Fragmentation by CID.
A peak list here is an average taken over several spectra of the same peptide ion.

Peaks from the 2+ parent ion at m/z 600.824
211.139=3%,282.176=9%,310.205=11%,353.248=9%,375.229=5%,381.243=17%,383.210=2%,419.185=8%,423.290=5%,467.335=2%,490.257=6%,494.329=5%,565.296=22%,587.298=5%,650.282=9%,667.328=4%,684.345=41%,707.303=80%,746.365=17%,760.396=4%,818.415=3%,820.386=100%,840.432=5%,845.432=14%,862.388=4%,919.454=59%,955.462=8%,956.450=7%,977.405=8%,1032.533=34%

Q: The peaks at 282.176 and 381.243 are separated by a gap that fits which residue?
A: They sit 99.067 apart, and that matches valine (V) (residue mass 99.068).

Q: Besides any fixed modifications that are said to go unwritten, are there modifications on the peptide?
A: Yes, the peptide is modified: carbamidomethylation on C7.

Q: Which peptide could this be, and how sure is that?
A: APLVIGC(cam)DVTR, firm, 99%

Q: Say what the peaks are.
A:
int(PL): 211.139
b3: 282.176
int(PLV): 310.205
a4: 353.248
y3: 375.229
b4: 381.243
int(PLVI): 423.290
y4: 490.257
b5: 494.329
y10++: 565.296
y5: 650.282
y6: 707.303
y7: 820.386
y8: 919.454
y9: 1032.533

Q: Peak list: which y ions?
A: y3, y4, y5, y6, y7, y8, y9 and y10.